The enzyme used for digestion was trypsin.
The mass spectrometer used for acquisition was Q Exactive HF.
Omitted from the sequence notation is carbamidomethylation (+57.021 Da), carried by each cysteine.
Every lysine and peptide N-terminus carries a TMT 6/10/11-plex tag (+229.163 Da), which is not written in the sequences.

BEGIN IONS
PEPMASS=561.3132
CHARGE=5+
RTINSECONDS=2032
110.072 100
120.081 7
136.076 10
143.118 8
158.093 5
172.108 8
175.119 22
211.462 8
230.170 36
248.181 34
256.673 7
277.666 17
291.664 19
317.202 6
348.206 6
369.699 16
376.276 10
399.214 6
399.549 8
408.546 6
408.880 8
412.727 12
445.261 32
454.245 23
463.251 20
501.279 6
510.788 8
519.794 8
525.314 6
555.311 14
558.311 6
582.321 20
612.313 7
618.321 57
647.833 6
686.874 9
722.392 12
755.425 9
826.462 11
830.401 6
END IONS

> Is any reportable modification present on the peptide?
No, none to report.

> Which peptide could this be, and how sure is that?
#1 SQHLETLALHAGQKPDPTTGSR | 99%

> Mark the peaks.
175.119 is y1; 618.321 is y6; 830.401 is y8; 686.874 is y11^2; 722.392 is y12^2; 317.202 is b1; 445.261 is b2; 582.321 is b3; 291.664 is b3^2; 348.206 is b4^2; 412.727 is b5^2; 463.251 is b6^2; 519.794 is b7^2; 555.311 is b8^2; 158.093 is y1-17; 454.245 is b6-18^2; 510.788 is b7-18^2; 110.072 is Imm-H; 230.170 is intact tag

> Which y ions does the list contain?
y1, y6, y8, y11 and y12.